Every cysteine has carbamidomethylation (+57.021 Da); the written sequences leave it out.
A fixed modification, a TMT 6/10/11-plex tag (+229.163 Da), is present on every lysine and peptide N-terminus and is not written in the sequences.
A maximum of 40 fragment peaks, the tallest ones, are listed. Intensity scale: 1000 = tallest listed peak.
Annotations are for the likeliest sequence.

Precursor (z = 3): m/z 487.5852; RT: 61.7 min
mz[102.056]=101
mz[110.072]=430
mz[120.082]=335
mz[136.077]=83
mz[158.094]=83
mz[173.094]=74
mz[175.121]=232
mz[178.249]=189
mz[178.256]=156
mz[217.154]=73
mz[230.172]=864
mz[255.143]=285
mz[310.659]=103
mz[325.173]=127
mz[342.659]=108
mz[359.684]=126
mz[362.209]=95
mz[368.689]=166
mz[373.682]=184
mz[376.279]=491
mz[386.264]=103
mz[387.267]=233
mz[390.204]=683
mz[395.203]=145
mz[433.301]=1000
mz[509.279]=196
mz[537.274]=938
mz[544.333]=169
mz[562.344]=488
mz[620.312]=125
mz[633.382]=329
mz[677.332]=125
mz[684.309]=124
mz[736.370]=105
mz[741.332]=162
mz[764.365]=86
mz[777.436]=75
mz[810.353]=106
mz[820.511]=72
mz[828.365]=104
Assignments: 376.279 = y_1 +K, 433.301 = y_2 +G, 217.154 = y_2^2+, 562.344 = y_3 +E, 633.382 = y_4 +A, 777.436 = y_6 +GS, 390.204 = b_1 +C, 537.274 = b_2 +F, 684.309 = b_3 +M(+15.99), 741.332 = b_4 +G, 828.365 = b_5 +S, 544.333 = y_3-H2O, 620.312 = b_3-CH4SO, 677.332 = b_4-CH4SO, 764.365 = b_5-CH4SO, 810.353 = b_5-H2O, 362.209 = a_1, 509.279 = a_2, 102.056 = imm(E), 120.082 = imm(F), 230.172 = cleaved tag
ID: CFM(+15.99)GSAEGK (firm, 99%)
Elemental formula: C56[13C]8H103N13[15N]2O19S2 | Calculated mass: 1459.7205 Da | Intensity explained: 69% | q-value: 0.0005 | Protein match: Glycine betaine methyltransferase (mtgB, Q24SP7) | Protein positions: 163-171 | Protein's organism: Desulfitobacterium hafniense | Neutral mass: 1459.734 Da | Order not shown by the fragments: none

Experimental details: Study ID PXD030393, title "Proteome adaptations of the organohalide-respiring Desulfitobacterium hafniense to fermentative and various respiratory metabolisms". Species sampled: Desulfitobacterium hafniense DCB-2. The sample: strain: DCB-2; material: cells; extract: OFF-Gel peptide fraction; fraction: 05. The digestion used trypsin. Instrument used: Orbitrap Fusion Lumos. Fragmentation used: HCD.